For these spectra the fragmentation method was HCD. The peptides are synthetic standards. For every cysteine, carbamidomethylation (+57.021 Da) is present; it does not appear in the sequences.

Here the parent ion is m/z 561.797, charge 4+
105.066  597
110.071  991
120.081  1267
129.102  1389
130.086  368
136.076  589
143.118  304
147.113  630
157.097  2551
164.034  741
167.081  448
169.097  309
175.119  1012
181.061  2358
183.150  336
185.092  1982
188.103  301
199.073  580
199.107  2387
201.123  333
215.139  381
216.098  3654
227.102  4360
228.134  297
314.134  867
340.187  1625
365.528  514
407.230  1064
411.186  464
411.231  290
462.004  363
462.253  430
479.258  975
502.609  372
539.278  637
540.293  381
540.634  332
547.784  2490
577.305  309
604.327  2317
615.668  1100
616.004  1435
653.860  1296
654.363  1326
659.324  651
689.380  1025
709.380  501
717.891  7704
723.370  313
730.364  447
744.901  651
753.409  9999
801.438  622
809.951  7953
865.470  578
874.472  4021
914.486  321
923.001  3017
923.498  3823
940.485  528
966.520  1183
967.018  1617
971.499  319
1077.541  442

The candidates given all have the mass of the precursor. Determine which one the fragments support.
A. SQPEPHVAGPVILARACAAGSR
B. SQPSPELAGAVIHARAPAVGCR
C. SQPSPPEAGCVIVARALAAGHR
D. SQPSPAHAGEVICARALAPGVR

Answer: B

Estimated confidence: 99%
Fragment ions: 753.409 (y(15)++) | 809.951 (y(16)++) | 717.891 (y(14)++) | 227.102 (internal-PE) | 874.472 (y(17)++) | 923.498 (y(18)++ iso1) | 216.098 (b(2)) | 923.001 (y(18)++) | 157.097 (internal-VG) | 547.784 (y(10)++) | 199.107 (internal-PE-CO) | 604.327 (y(11)++) | 185.092 (internal-PS) | 340.187 (internal-PEL) | 967.018 (y(19)++ iso1) | 616.004 (y(18)+++ iso1) | 129.102 (internal-VG-CO) | 654.363 (y(12)++ iso1) | 653.860 (y(12)++) | 966.520 (y(19)++) | 615.668 (y(18)+++) | 689.380 (y(13)++) | 175.119 (y(1)) | 110.071 (imm. H) | 479.258 (y(9)++) | 314.134 (internal-SPE) | 659.324 (y(6)) | 744.901 (y(15)-NH3++) | 539.278 (y(10)-NH3++) | 801.438 (y(16)-NH3++) | 199.073 (b(2)-NH3) | 865.470 (y(17)-H2O++) | 940.485 (y(9)-NH3) | 365.528 (y(10)+++) | 709.380 (y(14)-NH3++) | 411.186 (internal-PSPE) | 167.081 (internal-PS-H2O) | 730.364 (y(7)) | 1077.541 (y(10)-NH3) | 502.609 (y(15)+++) | 914.486 (y(18)-NH3++) | 169.097 (internal-AP) | 188.103 (a(2)) | 228.134 (internal-GAV)